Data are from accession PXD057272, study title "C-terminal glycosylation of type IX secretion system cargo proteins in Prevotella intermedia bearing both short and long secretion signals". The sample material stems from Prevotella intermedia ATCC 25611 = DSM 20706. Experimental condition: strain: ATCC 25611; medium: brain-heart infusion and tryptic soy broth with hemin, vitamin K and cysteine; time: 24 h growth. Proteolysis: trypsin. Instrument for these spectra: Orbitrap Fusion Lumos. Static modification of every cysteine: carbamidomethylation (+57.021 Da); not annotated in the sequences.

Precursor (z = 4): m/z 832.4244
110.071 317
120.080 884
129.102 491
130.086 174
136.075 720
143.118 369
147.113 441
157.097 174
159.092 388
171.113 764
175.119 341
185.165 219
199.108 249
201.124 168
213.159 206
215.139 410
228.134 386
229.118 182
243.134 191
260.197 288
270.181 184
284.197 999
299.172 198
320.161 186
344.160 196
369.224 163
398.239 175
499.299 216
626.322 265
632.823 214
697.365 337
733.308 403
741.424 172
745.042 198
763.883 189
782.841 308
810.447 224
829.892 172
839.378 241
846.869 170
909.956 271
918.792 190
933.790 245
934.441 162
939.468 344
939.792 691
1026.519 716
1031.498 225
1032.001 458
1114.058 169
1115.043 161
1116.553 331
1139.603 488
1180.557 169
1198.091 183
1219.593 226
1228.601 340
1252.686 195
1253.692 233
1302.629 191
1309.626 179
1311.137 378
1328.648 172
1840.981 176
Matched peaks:
y1	147.113
y2	260.197
y5	626.322
y6	697.365
y7	810.447
y9	1026.519
y10	1139.603
y11	1252.686
y19^2+	1114.058
y22^2+	1309.626
b2	171.113
b3	284.197
y1-H2O	129.102
y1-NH3	130.086
y21-NH3^2+	1219.593
a2	143.118
internal VGA	228.134
internal IVG	270.181
internal IAN	299.172
H immonium	110.071
Y immonium	136.075
y11 isotope	1253.692
Best candidate: GLIVGAPTYNNGLYHEM[+15.9949]EVLLSEIANHDIK [0.90]
Mods: oxidation on M17 | Precursor error: +1.0 ppm | Intensity explained: 43% | Order taken from the database: G1-L2, V4-T8, Y9-N11, G12-V19, S22-E23, N26-D28